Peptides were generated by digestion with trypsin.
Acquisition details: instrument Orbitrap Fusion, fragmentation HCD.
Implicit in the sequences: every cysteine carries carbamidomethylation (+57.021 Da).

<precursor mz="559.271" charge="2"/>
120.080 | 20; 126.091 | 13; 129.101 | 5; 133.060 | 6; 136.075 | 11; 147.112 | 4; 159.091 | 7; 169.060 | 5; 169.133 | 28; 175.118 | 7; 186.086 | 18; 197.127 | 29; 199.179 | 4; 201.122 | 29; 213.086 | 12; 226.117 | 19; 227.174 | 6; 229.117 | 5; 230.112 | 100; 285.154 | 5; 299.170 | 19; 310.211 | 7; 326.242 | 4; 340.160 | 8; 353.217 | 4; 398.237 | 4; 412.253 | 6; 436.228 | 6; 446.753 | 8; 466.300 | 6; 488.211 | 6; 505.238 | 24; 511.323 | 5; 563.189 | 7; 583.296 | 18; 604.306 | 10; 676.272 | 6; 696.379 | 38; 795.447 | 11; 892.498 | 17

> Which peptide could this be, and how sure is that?
CSWEILVPN
Est. probability: 98%

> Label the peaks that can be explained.
133.060 [y(1) +N], 230.112 [y(2) +P], 563.189 [b(4)], 676.272 [b(5) +I], 213.086 [y(2)-NH3], 310.211 [internal LVP], 326.242 [internal ILV], 159.091 [imm(W)]

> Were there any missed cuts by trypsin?
No missed sites.